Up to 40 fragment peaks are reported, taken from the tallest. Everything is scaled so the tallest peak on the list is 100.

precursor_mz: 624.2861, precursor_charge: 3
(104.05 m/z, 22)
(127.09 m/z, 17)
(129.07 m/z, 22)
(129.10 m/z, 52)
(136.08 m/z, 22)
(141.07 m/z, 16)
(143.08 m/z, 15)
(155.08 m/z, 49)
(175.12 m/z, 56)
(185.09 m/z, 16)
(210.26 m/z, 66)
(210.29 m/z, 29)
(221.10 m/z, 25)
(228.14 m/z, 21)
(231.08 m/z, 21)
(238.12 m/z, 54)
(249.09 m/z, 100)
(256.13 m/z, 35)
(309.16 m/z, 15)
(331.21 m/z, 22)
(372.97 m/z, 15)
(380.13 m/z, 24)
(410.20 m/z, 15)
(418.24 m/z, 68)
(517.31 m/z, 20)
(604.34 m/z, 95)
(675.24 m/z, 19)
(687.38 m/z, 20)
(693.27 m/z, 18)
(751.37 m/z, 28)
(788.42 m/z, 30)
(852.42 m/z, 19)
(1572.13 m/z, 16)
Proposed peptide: M[+15.9949]TMQGGAPGTATM[+15.9949]SVSGVR
Certainty: very high, 98%
Mods: oxidation on M1 and oxidation on M13
Share of listed intensity explained: 69%
Bonds covered: 10 of 18
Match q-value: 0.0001
Measured neutral mass: 1869.836 Da
Order not fixed by the main ion series: M1-T2, Q4-A7, P8-A11, G17-V18
Fragment assignments:
ion	m/z
y1	175.12
y3	331.21
y4	418.24
y5	517.31
y6	604.34
y7	751.37
y8	852.42
b2	249.09
b3	380.13
b7	693.27
y7-CH4SO	687.38
b2-CH4SO	185.09
b2-H2O	231.08
a2	221.10
internal PG-CO	127.09
internal GA	129.07
internal PG	155.08
internal PGT-H2O	238.12
internal PGT	256.13
M immonium	104.05

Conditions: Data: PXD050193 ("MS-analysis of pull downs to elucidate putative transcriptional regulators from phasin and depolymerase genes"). The sample was obtained from Cupriavidus necator H16. Sample conditions: strain: Re2058/pCB113 (derived from H16); material: promoter pull-down eluate from crude protein extract; medium: mineral salts medium with canola oil and urea; treatment: promoter DNA pull-down. Digestion protease: trypsin. The instrument in this experiment was Q Exactive HF. The peak lists were processed by MaxQuant, which moves fragments of known charge to their 1+ m/z.